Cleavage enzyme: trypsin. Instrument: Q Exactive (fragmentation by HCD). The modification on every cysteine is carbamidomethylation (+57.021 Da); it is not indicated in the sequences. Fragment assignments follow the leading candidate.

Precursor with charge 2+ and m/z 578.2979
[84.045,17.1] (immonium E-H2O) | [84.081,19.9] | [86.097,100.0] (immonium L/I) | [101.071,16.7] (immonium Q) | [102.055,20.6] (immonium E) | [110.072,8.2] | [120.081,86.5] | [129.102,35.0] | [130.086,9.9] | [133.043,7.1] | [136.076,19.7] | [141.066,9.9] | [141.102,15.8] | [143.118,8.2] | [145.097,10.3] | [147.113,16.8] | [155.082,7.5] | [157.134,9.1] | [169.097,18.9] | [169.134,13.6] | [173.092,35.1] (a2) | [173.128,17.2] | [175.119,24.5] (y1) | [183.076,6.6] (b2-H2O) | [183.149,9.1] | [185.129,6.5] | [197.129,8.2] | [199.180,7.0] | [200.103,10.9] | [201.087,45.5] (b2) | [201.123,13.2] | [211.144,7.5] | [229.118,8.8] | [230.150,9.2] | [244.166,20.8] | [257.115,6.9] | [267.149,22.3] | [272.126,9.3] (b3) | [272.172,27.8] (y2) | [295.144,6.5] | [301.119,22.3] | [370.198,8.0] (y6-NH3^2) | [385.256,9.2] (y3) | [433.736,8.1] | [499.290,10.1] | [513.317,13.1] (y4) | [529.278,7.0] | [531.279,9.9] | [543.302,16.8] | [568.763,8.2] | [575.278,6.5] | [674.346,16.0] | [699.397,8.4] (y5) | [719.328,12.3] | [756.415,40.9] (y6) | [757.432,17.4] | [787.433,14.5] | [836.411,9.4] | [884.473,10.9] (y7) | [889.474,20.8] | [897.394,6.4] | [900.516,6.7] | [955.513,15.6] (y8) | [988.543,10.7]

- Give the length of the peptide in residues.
  Residues: 10.

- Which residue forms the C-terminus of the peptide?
  It is arginine (R).

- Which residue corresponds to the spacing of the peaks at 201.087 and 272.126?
  The gap is 71.039, which matches alanine (A), residue mass 71.037.

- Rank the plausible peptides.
  AEAQGWQLPR [0.99]

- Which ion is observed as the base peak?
  Peak m/z 86.097 -> immonium L/I: the immonium ion of leucine or isoleucine.